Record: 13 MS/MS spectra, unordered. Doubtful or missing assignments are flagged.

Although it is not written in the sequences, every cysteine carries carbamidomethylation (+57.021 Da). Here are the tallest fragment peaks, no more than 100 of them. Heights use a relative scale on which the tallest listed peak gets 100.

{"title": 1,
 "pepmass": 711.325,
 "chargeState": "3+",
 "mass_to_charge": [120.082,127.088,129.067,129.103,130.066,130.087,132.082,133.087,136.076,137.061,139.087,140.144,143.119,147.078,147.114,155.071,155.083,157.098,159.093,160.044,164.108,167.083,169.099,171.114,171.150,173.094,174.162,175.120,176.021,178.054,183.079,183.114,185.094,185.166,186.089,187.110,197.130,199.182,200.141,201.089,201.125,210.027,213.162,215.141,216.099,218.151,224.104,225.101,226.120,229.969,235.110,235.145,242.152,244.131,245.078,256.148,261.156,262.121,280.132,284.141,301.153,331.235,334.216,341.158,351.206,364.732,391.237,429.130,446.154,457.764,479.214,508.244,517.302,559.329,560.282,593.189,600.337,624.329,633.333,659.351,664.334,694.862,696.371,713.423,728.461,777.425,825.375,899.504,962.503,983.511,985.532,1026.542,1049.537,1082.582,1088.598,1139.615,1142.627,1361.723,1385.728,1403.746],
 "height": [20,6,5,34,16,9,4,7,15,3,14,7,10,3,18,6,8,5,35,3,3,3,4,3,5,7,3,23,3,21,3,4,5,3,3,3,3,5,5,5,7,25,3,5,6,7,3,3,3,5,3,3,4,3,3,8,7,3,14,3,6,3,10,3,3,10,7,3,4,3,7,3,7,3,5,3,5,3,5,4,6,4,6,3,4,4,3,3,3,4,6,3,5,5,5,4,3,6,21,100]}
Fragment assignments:
y1-H2O 129.10
y1-NH3 130.09
y1 147.11
immonium W 159.09
a2 173.09
b2-H2O 183.08
y2-H2O 200.14
b2 201.09
y2-NH3 201.13
y2 218.15
y3 331.24
y5 517.30
y6-CH4SO 600.34
y6 664.33
y7-CH4SO 713.42
y7 777.43
y9 962.50
y10-CH4SO 985.53
y10 1049.54
y12-CH4SO 1139.62
Rank 1: EATNDDPWGPSGQLM[+15.9949]GEIAK
Posterior probability: 90%
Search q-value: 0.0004

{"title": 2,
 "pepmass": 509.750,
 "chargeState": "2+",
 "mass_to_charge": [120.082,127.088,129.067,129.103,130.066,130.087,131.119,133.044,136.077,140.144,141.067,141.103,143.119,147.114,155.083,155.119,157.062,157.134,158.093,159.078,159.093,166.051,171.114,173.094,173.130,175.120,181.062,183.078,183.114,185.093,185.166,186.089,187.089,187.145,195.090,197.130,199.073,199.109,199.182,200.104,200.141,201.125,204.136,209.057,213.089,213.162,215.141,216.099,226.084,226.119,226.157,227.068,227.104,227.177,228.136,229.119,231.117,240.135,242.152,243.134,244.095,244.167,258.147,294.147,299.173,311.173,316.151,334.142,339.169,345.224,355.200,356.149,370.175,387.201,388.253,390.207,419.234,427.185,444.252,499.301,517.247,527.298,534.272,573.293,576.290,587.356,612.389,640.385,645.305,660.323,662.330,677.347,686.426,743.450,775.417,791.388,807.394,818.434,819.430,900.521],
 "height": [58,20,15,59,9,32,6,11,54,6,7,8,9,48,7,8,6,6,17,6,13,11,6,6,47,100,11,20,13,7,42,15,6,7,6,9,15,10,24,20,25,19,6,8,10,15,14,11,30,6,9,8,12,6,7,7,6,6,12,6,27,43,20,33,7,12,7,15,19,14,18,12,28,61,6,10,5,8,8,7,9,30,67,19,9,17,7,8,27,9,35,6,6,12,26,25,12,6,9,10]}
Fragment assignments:
immonium F 120.08
y1-NH3 158.09
y1 175.12
a2 216.10
b2-H2O 226.08
b2-NH3 227.07
b2 244.10
b3-H2O 339.17
y3-NH3 370.18
y3 387.20
y4-NH3 517.25
y4 534.27
y5-NH3 645.31
y5 662.33
y6 775.42
Rank 1: ENLQFPDR
Posterior probability: 99%
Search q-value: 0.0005

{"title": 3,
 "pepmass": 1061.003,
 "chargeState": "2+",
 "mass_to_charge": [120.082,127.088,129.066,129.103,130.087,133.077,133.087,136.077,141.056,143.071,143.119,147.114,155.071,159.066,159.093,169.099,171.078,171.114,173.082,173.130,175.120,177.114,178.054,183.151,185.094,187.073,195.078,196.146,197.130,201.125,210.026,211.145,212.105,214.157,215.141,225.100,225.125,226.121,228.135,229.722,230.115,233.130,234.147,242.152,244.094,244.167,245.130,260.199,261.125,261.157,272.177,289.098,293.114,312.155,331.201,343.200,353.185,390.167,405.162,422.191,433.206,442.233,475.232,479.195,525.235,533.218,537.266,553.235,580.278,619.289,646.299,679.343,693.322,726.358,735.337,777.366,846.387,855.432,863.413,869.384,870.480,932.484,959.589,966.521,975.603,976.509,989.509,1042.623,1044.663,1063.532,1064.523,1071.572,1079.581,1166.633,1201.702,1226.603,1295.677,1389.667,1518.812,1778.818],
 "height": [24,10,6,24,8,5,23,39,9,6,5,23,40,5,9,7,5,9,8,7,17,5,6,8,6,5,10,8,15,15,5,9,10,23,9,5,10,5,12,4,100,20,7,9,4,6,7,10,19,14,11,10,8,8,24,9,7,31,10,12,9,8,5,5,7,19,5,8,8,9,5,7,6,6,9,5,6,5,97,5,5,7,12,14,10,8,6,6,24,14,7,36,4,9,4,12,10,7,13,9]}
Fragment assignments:
immonium F 120.08
y1-H2O 129.10
y1-NH3 130.09
immonium Y 136.08
y1 147.11
b2-H2O 212.11
b2 230.12
y2 234.15
y3 331.20
b3 343.20
PYE internal 390.17
PFC internal 405.16
y4-NH3 442.23
PFCQ internal 533.22
PYEY internal 553.24
y5 619.29
y7-NH3 846.39
y7 863.41
y8 976.51
y9 1063.53
y10 1226.60
y11 1389.67
y14 1778.82
Rank 1: TQLPYEYYSLPFCQPSK
Posterior probability: 99%
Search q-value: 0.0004

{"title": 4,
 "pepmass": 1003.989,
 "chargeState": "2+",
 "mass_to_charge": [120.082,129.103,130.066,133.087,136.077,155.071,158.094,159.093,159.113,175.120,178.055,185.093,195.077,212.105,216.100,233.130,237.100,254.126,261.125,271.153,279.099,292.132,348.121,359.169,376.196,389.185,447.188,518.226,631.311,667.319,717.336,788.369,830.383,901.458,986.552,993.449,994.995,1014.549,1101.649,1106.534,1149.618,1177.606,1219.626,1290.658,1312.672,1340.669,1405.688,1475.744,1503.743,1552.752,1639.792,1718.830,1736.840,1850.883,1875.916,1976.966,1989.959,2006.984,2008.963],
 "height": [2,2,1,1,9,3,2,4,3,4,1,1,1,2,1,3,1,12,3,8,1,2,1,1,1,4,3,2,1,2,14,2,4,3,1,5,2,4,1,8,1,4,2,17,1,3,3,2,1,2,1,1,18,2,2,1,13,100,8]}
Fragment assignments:
immonium F 120.08
immonium Y 136.08
y1-NH3 158.09
y1 175.12
PS internal 185.09
QS internal 216.10
b2-NH3 254.13
b2 271.15
YQ internal 292.13
y4-NH3 359.17
y4 376.20
PSFD internal 447.19
PSFDA internal 518.23
PSFDAI internal 631.31
y6 667.32
b6 717.34
b7 788.37
y7 830.38
b8 901.46
a9 986.55
y8 993.45
prec-H2O(2+) 995.00
b9 1014.55
y9 1106.53
a10 1149.62
b10 1177.61
y10 1219.63
y11 1290.66
a11 1312.67
b11 1340.67
y12 1405.69
a12 1475.74
b12 1503.74
y13 1552.75
y14 1639.79
b14 1718.83
y15 1736.84
y16-NH3 1875.92
prec 2006.98
Rank 1: NRPSFDAILYYYQSGGR
Posterior probability: 99%
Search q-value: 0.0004

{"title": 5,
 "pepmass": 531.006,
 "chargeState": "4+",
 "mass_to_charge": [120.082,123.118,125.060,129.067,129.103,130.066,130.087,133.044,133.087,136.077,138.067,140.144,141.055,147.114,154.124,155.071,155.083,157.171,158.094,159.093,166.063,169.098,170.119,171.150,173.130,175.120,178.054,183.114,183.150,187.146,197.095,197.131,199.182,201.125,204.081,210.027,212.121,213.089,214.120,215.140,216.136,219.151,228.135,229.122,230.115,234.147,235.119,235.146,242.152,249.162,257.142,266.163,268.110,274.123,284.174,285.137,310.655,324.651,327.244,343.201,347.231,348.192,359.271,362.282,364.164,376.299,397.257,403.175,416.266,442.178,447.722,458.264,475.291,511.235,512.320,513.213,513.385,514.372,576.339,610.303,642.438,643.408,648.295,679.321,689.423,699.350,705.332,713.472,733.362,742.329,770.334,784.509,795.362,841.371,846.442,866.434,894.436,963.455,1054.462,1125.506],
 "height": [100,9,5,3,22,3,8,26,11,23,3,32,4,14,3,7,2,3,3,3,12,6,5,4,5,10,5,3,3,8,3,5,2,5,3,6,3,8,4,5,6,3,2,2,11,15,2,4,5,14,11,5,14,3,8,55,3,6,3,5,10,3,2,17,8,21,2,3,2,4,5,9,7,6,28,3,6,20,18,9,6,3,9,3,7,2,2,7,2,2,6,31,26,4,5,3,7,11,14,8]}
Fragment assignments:
immonium F 120.08
y1-H2O 129.10
y1-NH3 130.09
immonium C(cam) 133.04
y1 147.11
y2-H2O 216.14
y2 234.15
a2 257.14
b2 285.14
b5(2+) 324.65
LTQ internal 343.20
y3 347.23
HPE internal 364.16
b7(2+) 447.72
y4-NH3 458.26
y4 475.29
b4 511.24
y5 576.34
PEHFV internal 610.30
b5 648.30
y6 689.42
PEHFVC internal 770.33
b6 795.36
a7 866.43
b7 894.44
b8 1054.46
b9 1125.51
Rank 1: FHPEHFVCAFCLTQLSK
Posterior probability: 99%
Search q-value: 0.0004

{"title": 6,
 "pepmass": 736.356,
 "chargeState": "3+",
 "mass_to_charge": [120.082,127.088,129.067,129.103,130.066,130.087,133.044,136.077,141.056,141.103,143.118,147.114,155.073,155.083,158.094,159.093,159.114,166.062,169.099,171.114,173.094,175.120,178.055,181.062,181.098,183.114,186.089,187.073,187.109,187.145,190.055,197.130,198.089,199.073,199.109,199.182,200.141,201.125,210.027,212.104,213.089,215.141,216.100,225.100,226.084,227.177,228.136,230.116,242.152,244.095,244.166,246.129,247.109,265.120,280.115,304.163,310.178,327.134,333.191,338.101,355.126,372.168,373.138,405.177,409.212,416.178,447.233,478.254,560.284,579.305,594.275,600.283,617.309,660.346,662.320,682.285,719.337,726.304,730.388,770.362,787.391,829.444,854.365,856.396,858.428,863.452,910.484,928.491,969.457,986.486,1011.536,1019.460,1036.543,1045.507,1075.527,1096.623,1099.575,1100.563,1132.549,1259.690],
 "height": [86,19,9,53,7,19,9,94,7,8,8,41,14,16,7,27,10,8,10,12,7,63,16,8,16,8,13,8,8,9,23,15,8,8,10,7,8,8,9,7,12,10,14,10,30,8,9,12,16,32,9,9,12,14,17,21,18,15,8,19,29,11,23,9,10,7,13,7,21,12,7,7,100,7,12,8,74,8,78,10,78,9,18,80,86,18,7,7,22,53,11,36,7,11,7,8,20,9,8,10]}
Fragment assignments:
immonium F 120.08
immonium Y 136.08
y1-NH3 158.09
y1 175.12
y2 304.16
y3-NH3 416.18
b5-NH3 600.28
b5 617.31
y5 662.32
y6 719.34
b6 730.39
y7 856.40
b8-H2O 910.48
b8 928.49
b9-CH4SO 1011.54
y8 1019.46
b9 1075.53
y9 1132.55
Rank 1: RFTPDIPTM[+15.9949]LYHGTQEER
Posterior probability: 99%
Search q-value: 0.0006

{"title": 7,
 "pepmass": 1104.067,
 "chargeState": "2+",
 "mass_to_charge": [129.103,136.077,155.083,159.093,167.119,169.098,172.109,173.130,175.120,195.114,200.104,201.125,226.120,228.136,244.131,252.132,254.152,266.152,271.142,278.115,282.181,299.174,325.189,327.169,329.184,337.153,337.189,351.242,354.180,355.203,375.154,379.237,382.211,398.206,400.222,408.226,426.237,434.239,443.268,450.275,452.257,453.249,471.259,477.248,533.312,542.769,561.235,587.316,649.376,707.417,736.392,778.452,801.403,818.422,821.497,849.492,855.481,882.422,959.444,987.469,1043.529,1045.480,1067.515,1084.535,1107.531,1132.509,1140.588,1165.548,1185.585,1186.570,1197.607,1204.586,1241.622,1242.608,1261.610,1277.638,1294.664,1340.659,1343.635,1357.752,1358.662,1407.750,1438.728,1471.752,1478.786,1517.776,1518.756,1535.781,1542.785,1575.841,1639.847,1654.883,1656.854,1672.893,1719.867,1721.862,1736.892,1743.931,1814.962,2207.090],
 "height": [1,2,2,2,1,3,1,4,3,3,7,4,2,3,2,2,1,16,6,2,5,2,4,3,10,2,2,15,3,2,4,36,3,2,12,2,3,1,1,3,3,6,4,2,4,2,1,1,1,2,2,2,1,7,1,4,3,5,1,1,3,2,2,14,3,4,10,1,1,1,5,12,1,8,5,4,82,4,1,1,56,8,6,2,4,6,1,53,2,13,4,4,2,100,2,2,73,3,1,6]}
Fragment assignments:
immonium Y 136.08
a2 173.13
y1 175.12
b2 201.13
PGA internal 226.12
APP internal 266.15
QAA internal 271.14
VQA internal 299.17
GAPV internal 325.19
b3 329.18
AAPP internal 337.19
PPAL internal 379.24
b4-H2O 382.21
b4 400.22
a5 443.27
b5-H2O 453.25
b5 471.26
PGPPGA internal 477.25
PPALPG internal 533.31
y7-CH4SO 818.42
a9 821.50
b9 849.49
y7 882.42
y10-CH4SO 1043.53
y10 1107.53
y11-CH4SO 1140.59
y11-H2O 1186.57
y12-CH4SO 1197.61
y11 1204.59
y12 1261.61
y13-CH4SO 1294.66
y13-H2O 1340.66
y13 1358.66
y14-CH4SO 1407.75
y14 1471.75
y15-CH4SO 1478.79
y15 1542.79
y16-CH4SO 1575.84
y16 1639.85
y17-CH4SO 1672.89
y17-NH3 1719.87
y17 1736.89
y18-CH4SO 1743.93
y19-CH4SO 1814.96
Rank 1: TVQAAPPALPGPPGAPVNM[+15.9949]YSR
Posterior probability: 99%
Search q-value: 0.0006

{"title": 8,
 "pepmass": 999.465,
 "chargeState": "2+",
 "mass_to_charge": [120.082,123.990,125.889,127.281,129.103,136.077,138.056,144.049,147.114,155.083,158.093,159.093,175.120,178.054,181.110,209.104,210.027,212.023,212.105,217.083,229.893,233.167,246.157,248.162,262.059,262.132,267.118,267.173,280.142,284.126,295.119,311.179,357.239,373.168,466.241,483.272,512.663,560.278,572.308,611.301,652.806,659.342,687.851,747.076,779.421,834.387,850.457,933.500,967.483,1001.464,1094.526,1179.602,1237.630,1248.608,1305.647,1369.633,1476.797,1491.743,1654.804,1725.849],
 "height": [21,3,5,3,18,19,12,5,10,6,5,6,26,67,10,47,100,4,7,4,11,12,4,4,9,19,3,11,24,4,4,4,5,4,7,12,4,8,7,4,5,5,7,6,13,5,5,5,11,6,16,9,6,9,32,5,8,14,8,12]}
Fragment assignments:
immonium Y 136.08
y1-NH3 158.09
immonium W 159.09
y1 175.12
a2 181.11
b2 209.10
GPG internal 212.11
b3-H2O 262.13
b3 280.14
y5-NH3 466.24
y5 483.27
b6-H2O 611.30
y9 779.42
y10 850.46
y11-CH4SO 933.50
b9 1001.46
y14-CH4SO 1305.65
y14 1369.63
y16-CH4SO 1491.74
y17-CH4SO 1654.80
y18-CH4SO 1725.85
Rank 1: HAAYSVGWEM[+15.9949]APAGAPGPGR
Posterior probability: 90%
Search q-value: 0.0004

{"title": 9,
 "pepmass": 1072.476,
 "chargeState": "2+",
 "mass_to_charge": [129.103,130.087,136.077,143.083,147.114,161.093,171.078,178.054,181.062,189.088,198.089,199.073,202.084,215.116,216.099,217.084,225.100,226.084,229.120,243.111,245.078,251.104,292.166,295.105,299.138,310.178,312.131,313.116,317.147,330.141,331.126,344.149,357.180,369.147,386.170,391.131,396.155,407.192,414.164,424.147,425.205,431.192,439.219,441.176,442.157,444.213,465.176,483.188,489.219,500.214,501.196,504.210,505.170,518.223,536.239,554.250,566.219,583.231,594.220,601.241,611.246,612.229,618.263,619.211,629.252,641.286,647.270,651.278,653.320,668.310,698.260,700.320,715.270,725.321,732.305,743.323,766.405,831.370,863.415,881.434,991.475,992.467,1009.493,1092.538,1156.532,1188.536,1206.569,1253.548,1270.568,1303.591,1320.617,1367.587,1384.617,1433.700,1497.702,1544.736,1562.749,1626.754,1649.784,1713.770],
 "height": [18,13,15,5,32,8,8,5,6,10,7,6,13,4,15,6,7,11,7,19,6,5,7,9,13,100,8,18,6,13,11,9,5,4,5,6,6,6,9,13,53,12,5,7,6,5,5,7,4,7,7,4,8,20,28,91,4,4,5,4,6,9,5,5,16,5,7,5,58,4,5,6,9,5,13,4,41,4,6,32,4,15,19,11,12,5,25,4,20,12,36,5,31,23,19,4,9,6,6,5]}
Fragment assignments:
y1-H2O 129.10
y1-NH3 130.09
immonium Y 136.08
y1 147.11
a2 161.09
b2-H2O 171.08
b2 189.09
SQ-H2O internal 198.09
SE-H2O internal 199.07
NS internal 202.08
QN-CO internal 215.12
SQ internal 216.10
SE internal 217.08
DL internal 229.12
QN internal 243.11
ED internal 245.08
y2-H2O 292.17
b3-H2O 299.14
y2 310.18
SQN-H2O internal 312.13
NSE-H2O internal 313.12
b3 317.15
SQN internal 330.14
NSE internal 331.13
VED internal 344.15
ELN internal 357.18
M[+15.9949]QD internal 391.13
y3-H2O 407.19
b4-NH3 414.16
y3 425.21
b4 431.19
NSEL internal 444.21
LNNM[+15.9949] internal 489.22
b5-H2O 500.21
b5-NH3 501.20
b5 518.22
y4-H2O 536.24
y4 554.25
b6-H2O 629.25
b6 647.27
y5 653.32
b7-NH3 743.32
y6 766.41
y7-H2O 863.42
y7 881.43
y8-H2O 991.48
y8-NH3 992.47
y8 1009.49
y9 1156.53
y10-CH4SO 1206.57
y10-NH3 1253.55
y10 1270.57
y11-CH4SO 1320.62
y11-NH3 1367.59
y11 1384.62
y12-CH4SO 1433.70
y12 1497.70
y13-CH4SO 1562.75
y13 1626.75
y14-CH4SO 1649.78
y14 1713.77
Rank 1: TSQNSELNNM[+15.9949]QDLVEDYK
Posterior probability: 99%
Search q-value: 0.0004

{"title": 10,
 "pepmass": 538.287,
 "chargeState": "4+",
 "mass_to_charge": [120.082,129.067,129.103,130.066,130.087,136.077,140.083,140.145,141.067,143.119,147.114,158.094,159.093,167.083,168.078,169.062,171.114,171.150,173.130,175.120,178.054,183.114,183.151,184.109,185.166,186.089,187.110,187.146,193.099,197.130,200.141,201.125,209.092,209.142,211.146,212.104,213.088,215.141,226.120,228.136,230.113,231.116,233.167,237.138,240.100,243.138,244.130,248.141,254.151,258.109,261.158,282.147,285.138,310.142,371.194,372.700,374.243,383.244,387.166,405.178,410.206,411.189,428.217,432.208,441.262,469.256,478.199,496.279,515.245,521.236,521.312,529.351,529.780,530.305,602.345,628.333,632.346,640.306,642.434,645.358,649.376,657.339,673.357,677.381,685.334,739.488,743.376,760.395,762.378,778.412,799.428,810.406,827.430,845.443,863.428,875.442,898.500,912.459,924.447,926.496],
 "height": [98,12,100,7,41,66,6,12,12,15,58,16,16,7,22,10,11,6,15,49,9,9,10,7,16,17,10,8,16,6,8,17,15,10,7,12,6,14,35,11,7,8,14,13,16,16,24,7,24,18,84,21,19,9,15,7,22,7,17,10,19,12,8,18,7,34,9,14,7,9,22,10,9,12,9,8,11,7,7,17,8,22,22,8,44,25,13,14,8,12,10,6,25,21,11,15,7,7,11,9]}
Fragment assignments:
immonium F 120.08
y1-H2O 129.10
y1-NH3 130.09
y1 147.11
b6(2+) 372.70
y3 383.24
y4 530.31
a5 645.36
b5 673.36
y5 677.38
y14-NH3(2+) 799.43
b7-H2O 827.43
b7 845.44
b15-H2O(2+) 875.44
b8-H2O 926.50
Rank 1: KIM[+15.9949]FHATVATQTQFFHVK
Posterior probability: 90%
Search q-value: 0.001

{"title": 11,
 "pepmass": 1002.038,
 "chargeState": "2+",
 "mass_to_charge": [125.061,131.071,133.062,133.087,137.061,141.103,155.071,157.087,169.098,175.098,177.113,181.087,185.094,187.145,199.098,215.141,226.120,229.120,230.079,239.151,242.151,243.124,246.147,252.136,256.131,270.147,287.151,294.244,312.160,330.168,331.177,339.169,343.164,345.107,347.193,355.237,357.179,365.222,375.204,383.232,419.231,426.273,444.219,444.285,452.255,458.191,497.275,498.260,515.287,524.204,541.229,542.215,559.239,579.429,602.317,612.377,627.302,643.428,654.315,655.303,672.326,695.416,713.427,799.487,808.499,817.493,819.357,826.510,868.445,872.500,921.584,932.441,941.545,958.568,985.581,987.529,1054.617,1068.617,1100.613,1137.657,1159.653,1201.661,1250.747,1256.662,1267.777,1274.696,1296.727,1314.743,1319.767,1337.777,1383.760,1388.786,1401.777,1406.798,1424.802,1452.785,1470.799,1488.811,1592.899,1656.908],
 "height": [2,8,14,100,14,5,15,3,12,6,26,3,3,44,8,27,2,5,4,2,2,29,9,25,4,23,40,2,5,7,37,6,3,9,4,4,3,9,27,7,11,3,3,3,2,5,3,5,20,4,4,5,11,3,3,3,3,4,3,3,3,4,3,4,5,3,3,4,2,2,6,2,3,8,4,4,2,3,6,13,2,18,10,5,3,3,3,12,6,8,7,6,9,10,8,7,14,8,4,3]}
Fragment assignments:
a2 141.10
b2 169.10
b9 985.58
b11 1159.65
b13-H2O 1383.76
b13 1401.78
b14-H2O 1470.80
b14 1488.81
Rank 1: APKLLIYDASSLESGVPSR
Posterior probability: 40%

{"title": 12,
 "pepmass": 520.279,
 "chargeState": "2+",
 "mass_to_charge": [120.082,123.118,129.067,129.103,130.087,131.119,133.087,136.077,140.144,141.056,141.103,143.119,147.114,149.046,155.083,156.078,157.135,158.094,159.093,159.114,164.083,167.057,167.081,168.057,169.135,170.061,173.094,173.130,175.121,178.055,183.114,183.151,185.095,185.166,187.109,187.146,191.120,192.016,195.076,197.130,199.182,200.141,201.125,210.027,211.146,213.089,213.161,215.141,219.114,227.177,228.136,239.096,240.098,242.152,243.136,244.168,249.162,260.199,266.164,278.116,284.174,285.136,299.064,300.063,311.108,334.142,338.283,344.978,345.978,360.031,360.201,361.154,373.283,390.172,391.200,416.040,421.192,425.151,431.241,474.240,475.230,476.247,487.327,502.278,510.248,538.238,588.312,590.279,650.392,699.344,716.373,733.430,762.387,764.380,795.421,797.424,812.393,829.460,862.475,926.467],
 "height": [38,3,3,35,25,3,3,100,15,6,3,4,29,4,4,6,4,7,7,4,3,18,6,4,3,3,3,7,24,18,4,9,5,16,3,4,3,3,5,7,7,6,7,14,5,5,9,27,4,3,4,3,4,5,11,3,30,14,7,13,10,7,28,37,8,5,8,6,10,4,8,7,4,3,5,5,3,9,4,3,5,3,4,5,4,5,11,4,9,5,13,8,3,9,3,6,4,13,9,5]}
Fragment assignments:
y1-H2O 129.10
y1-NH3 130.09
immonium Y 136.08
y1 147.11
a2 215.14
b2 243.14
y4(2+) 244.17
y2 260.20
y3 373.28
b3 390.17
YNI internal 391.20
M[+15.9949]YN internal 425.15
y4 487.33
M[+15.9949]YNI internal 538.24
y5 650.39
y6-CH4SO 733.43
y6 797.42
y7-CH4SO 862.48
y7 926.47
Rank 1: LEM[+15.9949]YNILK
Posterior probability: 99%
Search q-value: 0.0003

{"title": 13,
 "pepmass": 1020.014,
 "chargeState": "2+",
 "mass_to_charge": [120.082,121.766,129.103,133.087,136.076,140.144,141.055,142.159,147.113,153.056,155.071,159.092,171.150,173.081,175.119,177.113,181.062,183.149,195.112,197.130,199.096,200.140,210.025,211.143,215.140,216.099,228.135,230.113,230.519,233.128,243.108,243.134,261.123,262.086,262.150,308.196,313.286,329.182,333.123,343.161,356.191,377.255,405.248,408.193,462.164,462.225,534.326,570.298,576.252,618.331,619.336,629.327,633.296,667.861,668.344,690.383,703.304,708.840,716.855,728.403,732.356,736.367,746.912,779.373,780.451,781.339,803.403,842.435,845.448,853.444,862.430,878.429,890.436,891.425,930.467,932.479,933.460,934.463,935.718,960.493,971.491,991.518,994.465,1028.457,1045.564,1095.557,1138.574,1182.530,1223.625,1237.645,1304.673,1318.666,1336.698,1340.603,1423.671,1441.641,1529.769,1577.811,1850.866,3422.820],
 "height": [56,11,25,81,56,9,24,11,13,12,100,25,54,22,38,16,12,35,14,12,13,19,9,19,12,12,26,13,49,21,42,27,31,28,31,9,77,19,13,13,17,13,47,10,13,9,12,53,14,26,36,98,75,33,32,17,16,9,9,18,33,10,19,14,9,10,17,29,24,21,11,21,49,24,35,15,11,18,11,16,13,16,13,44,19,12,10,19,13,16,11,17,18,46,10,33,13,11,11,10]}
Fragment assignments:
y1-H2O 129.10
immonium Y 136.08
y1 147.11
b2 262.09
b3 333.12
b4 462.16
y6 690.38
b6 703.30
y14-NH3(2+) 845.45
y7 853.44
y9 1095.56
y10 1223.63
y11 1336.70
Rank 1: NM[+15.9949]AEQIIQEIYSQIQSK
Posterior probability: 90%
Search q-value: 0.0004

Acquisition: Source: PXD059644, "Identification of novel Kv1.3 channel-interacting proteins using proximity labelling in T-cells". The sample is from Homo sapiens. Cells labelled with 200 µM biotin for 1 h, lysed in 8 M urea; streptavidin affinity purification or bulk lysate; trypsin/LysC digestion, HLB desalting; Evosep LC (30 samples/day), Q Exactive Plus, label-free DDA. Proteins were proteolysed with trypsin. The peak lists were processed by MaxQuant, which moves fragments of known charge to their 1+ m/z.